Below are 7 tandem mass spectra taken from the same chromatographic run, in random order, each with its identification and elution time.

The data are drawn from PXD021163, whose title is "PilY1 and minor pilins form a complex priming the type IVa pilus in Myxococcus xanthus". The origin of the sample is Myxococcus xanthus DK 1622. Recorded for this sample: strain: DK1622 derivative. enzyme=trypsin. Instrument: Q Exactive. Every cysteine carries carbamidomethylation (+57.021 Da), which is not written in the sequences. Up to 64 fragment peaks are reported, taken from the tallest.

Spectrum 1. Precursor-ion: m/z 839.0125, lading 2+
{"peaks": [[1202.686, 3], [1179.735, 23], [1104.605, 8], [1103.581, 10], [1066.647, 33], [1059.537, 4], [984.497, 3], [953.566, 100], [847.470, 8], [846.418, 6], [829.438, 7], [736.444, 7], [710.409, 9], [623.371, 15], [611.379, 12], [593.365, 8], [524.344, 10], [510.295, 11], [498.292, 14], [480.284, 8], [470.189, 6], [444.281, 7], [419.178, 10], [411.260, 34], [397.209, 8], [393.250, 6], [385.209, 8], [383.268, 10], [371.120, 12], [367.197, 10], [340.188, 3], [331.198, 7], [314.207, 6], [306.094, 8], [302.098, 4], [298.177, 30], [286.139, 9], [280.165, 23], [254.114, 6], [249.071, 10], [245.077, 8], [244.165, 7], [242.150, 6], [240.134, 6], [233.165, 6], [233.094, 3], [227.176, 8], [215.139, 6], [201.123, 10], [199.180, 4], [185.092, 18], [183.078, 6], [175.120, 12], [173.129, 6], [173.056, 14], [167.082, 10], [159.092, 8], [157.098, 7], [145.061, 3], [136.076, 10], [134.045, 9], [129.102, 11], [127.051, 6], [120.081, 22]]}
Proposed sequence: ISPSILIPDALIISPK
Match probability: 0.99
Ions assigned: 244.17 (y2) | 331.20 (y3) | 444.28 (y4) | 953.57 (y9) | 1066.65 (y10) | 1179.74 (y11) | 201.12 (b2) | 298.18 (b3) | 385.21 (b4) | 498.29 (b5) | 611.38 (b6) | 129.10 (y1-H2O) | 280.17 (b3-H2O) | 367.20 (b4-H2O) | 480.28 (b5-H2O) | 593.37 (b6-H2O) | 173.13 (a2) | 157.10 (internal-SP-CO) | 167.08 (internal-SP-H2O) | 185.09 (internal-SP) | 199.18 (internal-IL-CO) | 227.18 (internal-IL) | 314.21 (internal-SIL) | 397.21 (internal-IPDA) | 411.26 (internal-PSIL) | 510.30 (internal-PDALI) | 524.34 (internal-PSILI)
Eluted at 106.9 min

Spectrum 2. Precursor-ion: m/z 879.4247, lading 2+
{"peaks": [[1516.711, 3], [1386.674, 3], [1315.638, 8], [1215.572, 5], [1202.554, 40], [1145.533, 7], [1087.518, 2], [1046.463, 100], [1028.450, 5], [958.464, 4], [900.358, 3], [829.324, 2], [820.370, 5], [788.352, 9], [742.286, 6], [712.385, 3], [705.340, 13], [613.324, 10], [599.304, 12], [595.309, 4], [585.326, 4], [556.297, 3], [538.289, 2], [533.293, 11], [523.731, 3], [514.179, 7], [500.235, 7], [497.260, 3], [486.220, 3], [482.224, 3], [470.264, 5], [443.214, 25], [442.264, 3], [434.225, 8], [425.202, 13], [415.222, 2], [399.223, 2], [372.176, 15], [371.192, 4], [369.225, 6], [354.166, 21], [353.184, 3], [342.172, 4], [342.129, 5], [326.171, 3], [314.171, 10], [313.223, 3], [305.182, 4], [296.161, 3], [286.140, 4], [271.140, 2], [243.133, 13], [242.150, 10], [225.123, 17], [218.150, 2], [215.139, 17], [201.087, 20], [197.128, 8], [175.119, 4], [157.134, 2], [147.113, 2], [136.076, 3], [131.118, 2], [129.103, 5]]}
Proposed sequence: EIEAIGVPEDGDVESAK
Match probability: 0.99
Ions assigned: 147.11 (y1) | 218.15 (y2) | 305.18 (y3) | 434.23 (y4) | 533.29 (y5) | 705.34 (y7) | 820.37 (y8) | 1046.46 (y10) | 523.73 (y10 2+) | 1145.53 (y11) | 1202.55 (y12) | 1315.64 (y13) | 1386.67 (y14) | 243.13 (b2) | 372.18 (b3) | 443.21 (b4) | 556.30 (b5) | 613.32 (b6) | 712.39 (b7) | 129.10 (y1-H2O) | 1028.45 (y10-H2O) | 225.12 (b2-H2O) | 354.17 (b3-H2O) | 425.20 (b4-H2O) | 538.29 (b5-H2O) | 595.31 (b6-H2O) | 215.14 (a2) | 415.22 (a4) | 585.33 (a6) | 197.13 (internal-VP) | 201.09 (internal-EA) | 242.15 (internal-AIG) | 296.16 (internal-IEA-H2O) | 314.17 (internal-IEA) | 326.17 (internal-VPE) | 342.13 (internal-PED) | 371.19 (internal-EAIG) | 514.18 (internal-PEDGD)
Eluted at 49.8 min

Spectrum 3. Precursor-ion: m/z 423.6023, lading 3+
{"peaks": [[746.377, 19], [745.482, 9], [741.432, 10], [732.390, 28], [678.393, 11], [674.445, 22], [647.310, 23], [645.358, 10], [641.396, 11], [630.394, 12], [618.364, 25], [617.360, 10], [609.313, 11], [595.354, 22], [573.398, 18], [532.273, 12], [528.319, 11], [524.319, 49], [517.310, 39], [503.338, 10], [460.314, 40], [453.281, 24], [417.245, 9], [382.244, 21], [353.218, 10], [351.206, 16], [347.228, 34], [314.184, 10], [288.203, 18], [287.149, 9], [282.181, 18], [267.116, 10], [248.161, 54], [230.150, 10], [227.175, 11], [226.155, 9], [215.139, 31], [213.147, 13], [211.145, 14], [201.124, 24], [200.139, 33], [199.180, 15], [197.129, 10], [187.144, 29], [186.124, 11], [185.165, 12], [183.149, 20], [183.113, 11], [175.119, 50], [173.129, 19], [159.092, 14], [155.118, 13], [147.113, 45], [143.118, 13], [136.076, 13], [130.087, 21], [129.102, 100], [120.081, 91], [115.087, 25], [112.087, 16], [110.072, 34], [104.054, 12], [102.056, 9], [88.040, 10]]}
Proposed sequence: GGKPLAATLLVTK
Match probability: 0.99
Ions assigned: 147.11 (y1) | 248.16 (y2) | 347.23 (y3) | 460.31 (y4) | 573.40 (y5) | 674.45 (y6) | 745.48 (y7) | 453.28 (b5) | 524.32 (b6) | 595.35 (b7) | 129.10 (y1-H2O) | 130.09 (y1-NH3) | 230.15 (y2-H2O) | 678.39 (b8-H2O) | 282.18 (internal-PLA) | 353.22 (internal-PLAA)
Eluted at 49.2 min

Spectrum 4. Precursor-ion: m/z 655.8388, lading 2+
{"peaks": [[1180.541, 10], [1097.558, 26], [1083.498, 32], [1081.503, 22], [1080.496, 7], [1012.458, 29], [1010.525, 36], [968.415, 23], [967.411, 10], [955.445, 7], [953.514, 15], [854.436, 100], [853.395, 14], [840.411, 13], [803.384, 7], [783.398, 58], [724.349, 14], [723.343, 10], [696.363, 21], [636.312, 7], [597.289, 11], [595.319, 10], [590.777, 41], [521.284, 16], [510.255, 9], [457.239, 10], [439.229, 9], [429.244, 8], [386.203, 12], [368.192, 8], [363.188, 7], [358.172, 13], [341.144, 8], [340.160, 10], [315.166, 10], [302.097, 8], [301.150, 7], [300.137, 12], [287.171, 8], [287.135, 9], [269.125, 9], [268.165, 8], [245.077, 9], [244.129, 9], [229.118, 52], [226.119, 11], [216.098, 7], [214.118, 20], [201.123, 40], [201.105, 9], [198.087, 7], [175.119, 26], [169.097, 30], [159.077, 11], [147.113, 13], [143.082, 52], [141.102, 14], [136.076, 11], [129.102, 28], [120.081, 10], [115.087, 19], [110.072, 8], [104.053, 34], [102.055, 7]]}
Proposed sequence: AAASGVASTFATTR
Match probability: 0.99
Ions assigned: 175.12 (y1) | 595.32 (y5) | 696.36 (y6) | 783.40 (y7) | 854.44 (y8) | 1010.53 (y10) | 1097.56 (y11) | 143.08 (b2) | 214.12 (b3) | 301.15 (b4) | 358.17 (b5) | 457.24 (b6) | 340.16 (b5-H2O) | 439.23 (b6-H2O) | 115.09 (a2) | 429.24 (a6) | 198.09 (internal-ASG-H2O) | 216.10 (internal-ASG) | 226.12 (internal-SGV-H2O) | 244.13 (internal-SGV) | 287.14 (internal-AASG) | 315.17 (internal-ASGV) | 120.08 (imm. F)
Eluted at 35.1 min

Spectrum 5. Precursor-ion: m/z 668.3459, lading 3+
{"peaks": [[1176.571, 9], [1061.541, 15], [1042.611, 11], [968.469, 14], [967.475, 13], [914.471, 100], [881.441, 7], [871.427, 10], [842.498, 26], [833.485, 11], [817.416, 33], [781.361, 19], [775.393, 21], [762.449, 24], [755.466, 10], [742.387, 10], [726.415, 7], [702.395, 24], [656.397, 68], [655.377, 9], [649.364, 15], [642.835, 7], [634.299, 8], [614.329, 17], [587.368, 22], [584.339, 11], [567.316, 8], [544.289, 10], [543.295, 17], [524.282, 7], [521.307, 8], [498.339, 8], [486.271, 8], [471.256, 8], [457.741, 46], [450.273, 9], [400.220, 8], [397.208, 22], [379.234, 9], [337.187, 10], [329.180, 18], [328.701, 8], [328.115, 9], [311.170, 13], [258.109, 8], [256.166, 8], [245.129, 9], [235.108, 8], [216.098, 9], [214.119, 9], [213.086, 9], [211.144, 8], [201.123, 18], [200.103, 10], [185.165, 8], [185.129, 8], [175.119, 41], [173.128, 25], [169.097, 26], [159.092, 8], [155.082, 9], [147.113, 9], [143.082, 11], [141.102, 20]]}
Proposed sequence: LSQIAAAATDFPDDWLLR
Match probability: 0.99
Ions assigned: 175.12 (y1) | 587.37 (y4) | 702.40 (y5) | 817.42 (y6) | 914.47 (y7) | 457.74 (y7 2+) | 1061.54 (y8) | 1176.57 (y9) | 201.12 (b2) | 329.18 (b3) | 584.34 (b6) | 655.38 (b7) | 726.42 (b8) | 311.17 (b3-H2O) | 567.32 (b6-NH3) | 173.13 (a2) | 143.08 (internal-AA) | 185.13 (internal-IA) | 213.09 (internal-PD) | 214.12 (internal-AAA) | 216.10 (internal-SQ) | 245.13 (internal-FP) | 256.17 (internal-IAA) | 328.12 (internal-PDD) | 400.22 (internal-SQIA) | 159.09 (imm. W)
Another precursor seems to contribute: APPAIAAGLAQSLSVPGLEIK (3+, m/z 668.39): 147.11 (y1) | 169.10 (b2) | 337.19 (b4) | 450.27 (b5) | 521.31 (b6) | 649.36 (b8) | 656.40 (y6) | 755.47 (y7) | 762.45 (b9) | 833.49 (b10) | 842.50 (y8) | 1042.61 (y10)
Eluted at 102.3 min

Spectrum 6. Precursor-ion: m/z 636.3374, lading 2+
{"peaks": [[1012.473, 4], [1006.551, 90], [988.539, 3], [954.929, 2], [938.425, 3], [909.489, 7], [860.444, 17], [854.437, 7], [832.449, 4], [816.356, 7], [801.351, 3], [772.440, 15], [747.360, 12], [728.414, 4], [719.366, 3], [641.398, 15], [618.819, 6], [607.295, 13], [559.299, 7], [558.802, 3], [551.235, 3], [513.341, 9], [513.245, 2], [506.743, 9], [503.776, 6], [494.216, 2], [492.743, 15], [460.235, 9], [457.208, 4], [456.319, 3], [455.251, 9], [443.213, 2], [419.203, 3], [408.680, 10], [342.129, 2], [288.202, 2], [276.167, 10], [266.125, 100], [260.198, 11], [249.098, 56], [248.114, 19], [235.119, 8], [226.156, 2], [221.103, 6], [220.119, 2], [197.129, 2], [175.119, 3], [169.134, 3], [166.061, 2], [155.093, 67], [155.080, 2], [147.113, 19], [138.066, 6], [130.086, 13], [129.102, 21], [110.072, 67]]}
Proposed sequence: HQPHMGAGPVIK
Match probability: 0.99
Ions assigned: 147.11 (y1) | 260.20 (y2) | 456.32 (y4) | 513.34 (y5) | 641.40 (y7) | 772.44 (y8) | 909.49 (y9) | 455.25 (y9 2+) | 1006.55 (y10) | 503.78 (y10 2+) | 266.13 (b2) | 816.36 (b8) | 408.68 (b8 2+) | 457.21 (b9 2+) | 1012.47 (b10) | 506.74 (b10 2+) | 129.10 (y1-H2O) | 130.09 (y1-NH3) | 559.30 (y11-NH3 2+) | 248.11 (b2-H2O) | 249.10 (b2-NH3) | 155.08 (internal-GP) | 169.13 (internal-PV-CO) | 197.13 (internal-PV) | 235.12 (internal-PH) | 494.22 (internal-QPHM) | 110.07 (imm. H)
Eluted at 16.3 min

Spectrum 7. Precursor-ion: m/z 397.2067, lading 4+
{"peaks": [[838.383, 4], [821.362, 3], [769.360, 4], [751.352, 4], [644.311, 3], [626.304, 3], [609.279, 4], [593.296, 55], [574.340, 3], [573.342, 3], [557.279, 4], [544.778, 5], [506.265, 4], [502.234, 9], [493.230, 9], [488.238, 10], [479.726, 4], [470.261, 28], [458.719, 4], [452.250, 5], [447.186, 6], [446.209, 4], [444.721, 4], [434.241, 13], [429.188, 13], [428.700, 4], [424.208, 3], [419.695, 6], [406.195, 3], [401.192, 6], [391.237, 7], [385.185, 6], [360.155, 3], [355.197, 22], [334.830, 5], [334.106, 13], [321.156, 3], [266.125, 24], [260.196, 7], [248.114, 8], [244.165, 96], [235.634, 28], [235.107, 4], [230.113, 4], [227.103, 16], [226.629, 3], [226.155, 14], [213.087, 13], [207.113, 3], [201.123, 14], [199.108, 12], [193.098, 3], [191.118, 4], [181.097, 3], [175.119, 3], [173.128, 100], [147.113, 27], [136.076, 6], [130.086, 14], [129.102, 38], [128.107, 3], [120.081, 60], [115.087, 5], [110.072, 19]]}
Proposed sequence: GAHYKPDFSLPEPK
Match probability: 0.99
Ions assigned: 147.11 (y1) | 244.17 (y2) | 470.26 (y4) | 235.63 (y4 2+) | 266.13 (b3) | 429.19 (b4) | 557.28 (b5) | 769.36 (b7) | 385.19 (b7 2+) | 458.72 (b8 2+) | 502.23 (b9 2+) | 129.10 (y1-H2O) | 130.09 (y1-NH3) | 226.16 (y2-H2O) | 355.20 (y3-H2O) | 452.25 (y4-H2O) | 226.63 (y4-H2O 2+) | 506.27 (y9-H2O 2+) | 248.11 (b3-H2O) | 751.35 (b7-H2O) | 493.23 (b9-H2O 2+) | 401.19 (a4) | 173.13 (internal-SL-CO) | 199.11 (internal-PE-CO) | 201.12 (internal-SL) | 207.11 (internal-FS-CO) | 213.09 (internal-PD) | 227.10 (internal-PE) | 235.11 (internal-FS) | 360.16 (internal-PDF) | 447.19 (internal-PDFS) | 110.07 (imm. H) | 120.08 (imm. F) | 136.08 (imm. Y)
Eluted at 44.1 min